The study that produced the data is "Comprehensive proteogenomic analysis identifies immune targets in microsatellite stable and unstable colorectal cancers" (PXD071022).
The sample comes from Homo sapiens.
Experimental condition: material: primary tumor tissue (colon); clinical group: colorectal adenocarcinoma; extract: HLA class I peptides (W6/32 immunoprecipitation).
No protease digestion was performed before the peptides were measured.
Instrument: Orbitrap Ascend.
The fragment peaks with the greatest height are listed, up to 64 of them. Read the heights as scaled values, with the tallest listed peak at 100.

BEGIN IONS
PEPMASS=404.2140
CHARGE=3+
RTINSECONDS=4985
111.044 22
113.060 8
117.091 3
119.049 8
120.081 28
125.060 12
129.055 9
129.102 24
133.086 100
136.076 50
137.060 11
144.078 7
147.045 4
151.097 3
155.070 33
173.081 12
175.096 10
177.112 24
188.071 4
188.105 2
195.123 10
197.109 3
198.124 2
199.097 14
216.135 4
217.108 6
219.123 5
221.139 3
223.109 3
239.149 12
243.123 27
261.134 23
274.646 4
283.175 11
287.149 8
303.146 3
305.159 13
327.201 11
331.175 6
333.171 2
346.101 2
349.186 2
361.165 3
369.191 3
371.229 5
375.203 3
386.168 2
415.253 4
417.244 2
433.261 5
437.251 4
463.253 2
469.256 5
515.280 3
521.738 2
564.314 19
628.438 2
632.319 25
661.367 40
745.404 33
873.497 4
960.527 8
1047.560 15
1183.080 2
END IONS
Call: YSSKLYRFF (very high)
PTMs: none
Calculated monoisotopic mass: 1209.6182 Da
Backbone bonds with an ion: 6 of 8
Order not fixed by the main ion series: R7-F9
Labelled peaks: 469.26 -> y3, 632.32 -> y4, 745.40 -> y5, 873.50 -> y6, 437.25 -> y6^2+, 960.53 -> y7, 1047.56 -> y8, 515.28 -> y8-H2O^2+, 223.11 -> a2, 120.08 -> imm(F), 136.08 -> imm(Y)